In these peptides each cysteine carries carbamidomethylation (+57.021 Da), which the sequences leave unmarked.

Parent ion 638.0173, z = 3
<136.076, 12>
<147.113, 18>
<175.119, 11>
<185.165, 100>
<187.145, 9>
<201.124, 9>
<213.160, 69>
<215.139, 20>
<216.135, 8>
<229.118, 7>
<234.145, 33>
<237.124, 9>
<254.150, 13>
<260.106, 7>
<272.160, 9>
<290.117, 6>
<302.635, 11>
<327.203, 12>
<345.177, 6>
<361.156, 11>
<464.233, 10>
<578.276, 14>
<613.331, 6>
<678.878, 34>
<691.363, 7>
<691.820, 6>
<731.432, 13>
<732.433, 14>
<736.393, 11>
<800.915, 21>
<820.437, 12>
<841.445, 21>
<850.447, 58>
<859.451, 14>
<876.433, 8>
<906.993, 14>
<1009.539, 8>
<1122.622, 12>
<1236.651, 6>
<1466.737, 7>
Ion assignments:
m/z 185.165: a2
m/z 213.160: b2
m/z 850.447: y15(2+)
m/z 678.878: y12(2+)
m/z 234.145: y2
m/z 800.915: y14(2+)
m/z 841.445: y8-H2O
m/z 147.113: y1
m/z 859.451: y8
m/z 578.276: y5
m/z 906.993: y16(2+)
m/z 736.393: y13(2+)
m/z 464.233: y4
m/z 201.124: internal-VE-CO
m/z 216.135: y2-H2O
m/z 229.118: internal-VE
m/z 691.363: y6
m/z 345.177: y3-H2O
m/z 613.331: y11-H2O(2+)
Candidates, best first:
1) VLVEDLRVEPAINTESK | high
PTMs: none; Theoretical neutral mass: 1911.0313 Da; Cleavages seen: 11 of 16; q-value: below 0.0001; Source protein: Small ribosomal subunit protein RACK1 (EmuJ_001132500, A0A068YN68); Residues: 265-281; Organism: Echinococcus multilocularis; Observed mass: 1911.030 Da

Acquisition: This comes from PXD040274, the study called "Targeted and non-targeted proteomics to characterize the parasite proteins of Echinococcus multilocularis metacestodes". The sample under study is from Echinococcus multilocularis. Sample conditions: material: metacestode vesicle tissue; method: nanoLC C18, Q Exactive, data-dependent label-free. Cleavage enzyme: trypsin. Spectra were acquired by HCD fragmentation.